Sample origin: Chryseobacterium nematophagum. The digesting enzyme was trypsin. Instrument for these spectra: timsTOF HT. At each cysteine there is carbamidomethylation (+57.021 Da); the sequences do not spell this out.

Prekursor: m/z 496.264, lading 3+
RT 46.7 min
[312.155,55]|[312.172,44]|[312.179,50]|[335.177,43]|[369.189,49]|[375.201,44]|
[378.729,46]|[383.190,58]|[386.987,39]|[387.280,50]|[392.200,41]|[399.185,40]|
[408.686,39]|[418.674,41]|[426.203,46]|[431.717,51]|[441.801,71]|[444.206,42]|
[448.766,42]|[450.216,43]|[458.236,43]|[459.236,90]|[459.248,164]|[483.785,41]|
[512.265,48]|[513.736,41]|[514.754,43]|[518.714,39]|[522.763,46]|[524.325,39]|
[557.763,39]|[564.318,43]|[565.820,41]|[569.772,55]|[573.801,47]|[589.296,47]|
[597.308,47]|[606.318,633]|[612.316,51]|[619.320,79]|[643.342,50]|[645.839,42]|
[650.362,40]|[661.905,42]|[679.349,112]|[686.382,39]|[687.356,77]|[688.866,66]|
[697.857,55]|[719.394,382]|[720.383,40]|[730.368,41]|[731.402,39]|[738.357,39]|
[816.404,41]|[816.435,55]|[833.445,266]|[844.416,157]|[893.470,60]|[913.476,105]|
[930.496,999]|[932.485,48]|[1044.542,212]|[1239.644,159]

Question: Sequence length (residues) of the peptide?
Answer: 12 amino acid residues.

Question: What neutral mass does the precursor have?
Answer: 1485.770 Da, obtained as 3 × (m/z − 1.00728).

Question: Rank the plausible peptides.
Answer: LDITNPNIFFHR (near certain, 99%)

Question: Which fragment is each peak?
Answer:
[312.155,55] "none"|[312.172,44] "none"|[312.179,50] "y2"|[335.177,43] "none"|[369.189,49] "none"|[375.201,44] "int NIF"|
[378.729,46] "none"|[383.190,58] "none"|[386.987,39] "none"|[387.280,50] "none"|[392.200,41] "none"|[399.185,40] "none"|
[408.686,39] "none"|[418.674,41] "none"|[426.203,46] "none"|[431.717,51] "none"|[441.801,71] "none"|[444.206,42] "none"|
[448.766,42] "none"|[450.216,43] "none"|[458.236,43] "none"|[459.236,90] "none"|[459.248,164] "y3"|[483.785,41] "none"|
[512.265,48] "none"|[513.736,41] "none"|[514.754,43] "none"|[518.714,39] "none"|[522.763,46] "none"|[524.325,39] "none"|
[557.763,39] "none"|[564.318,43] "none"|[565.820,41] "none"|[569.772,55] "none"|[573.801,47] "none"|[589.296,47] "y4-NH3"|
[597.308,47] "none"|[606.318,633] "y4"|[612.316,51] "none"|[619.320,79] "none"|[643.342,50] "none"|[645.839,42] "none"|
[650.362,40] "none"|[661.905,42] "none"|[679.349,112] "none"|[686.382,39] "none"|[687.356,77] "y11 2+"|[688.866,66] "none"|
[697.857,55] "none"|[719.394,382] "y5"|[720.383,40] "none"|[730.368,41] "none"|[731.402,39] "none"|[738.357,39] "none"|
[816.404,41] "none"|[816.435,55] "none"|[833.445,266] "y6"|[844.416,157] "none"|[893.470,60] "none"|[913.476,105] "y7-NH3"|
[930.496,999] "y7"|[932.485,48] "none"|[1044.542,212] "y8"|[1239.644,159] "none"

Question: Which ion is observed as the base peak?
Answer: Peak at m/z 930.496, assigned y7: the last 7 residues (PNIFFHR), charge 1+.

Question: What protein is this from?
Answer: N-acetyl-alpha-D-glucosaminyl L-malate synthase BshA (bshA, A0A3M7LCE7), residues 43 to 54.